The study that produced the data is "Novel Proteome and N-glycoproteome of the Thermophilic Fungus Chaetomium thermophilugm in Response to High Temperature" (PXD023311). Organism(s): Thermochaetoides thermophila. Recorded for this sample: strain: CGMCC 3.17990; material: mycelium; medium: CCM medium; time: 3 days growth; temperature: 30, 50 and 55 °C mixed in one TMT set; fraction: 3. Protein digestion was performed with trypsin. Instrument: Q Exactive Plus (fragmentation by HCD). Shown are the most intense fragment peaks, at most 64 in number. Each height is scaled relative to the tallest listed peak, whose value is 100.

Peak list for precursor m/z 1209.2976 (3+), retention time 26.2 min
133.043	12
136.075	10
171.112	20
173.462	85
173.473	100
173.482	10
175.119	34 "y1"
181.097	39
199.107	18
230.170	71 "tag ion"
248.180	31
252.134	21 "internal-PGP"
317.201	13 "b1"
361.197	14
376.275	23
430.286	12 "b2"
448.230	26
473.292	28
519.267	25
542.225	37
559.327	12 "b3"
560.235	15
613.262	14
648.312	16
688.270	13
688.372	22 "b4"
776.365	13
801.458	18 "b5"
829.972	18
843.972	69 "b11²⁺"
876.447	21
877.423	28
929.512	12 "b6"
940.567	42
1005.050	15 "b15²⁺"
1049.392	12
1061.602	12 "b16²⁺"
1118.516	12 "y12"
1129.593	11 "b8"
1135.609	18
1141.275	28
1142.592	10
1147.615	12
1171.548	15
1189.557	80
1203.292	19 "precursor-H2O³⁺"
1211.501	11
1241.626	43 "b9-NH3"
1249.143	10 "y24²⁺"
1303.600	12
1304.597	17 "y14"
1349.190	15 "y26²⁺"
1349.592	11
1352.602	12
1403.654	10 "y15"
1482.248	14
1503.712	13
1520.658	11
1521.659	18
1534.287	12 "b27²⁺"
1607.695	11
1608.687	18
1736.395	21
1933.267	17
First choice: [TMT6plex]-SLEEIQAEEAK[TMT6plex]PGPAITVGQ[Deamidated]GAESSGAGQQAR
Probability correct: 50%
Other contenders: [TMT6plex]-SLEEIQAEEAK[TMT6plex]PGPAITVGQGAESSGAGQQAR selected as M+1 (prob. 30%)
The 1 Da shift has two readings: isotope or deamidation.
Precursor neutral mass: 3624.871 Da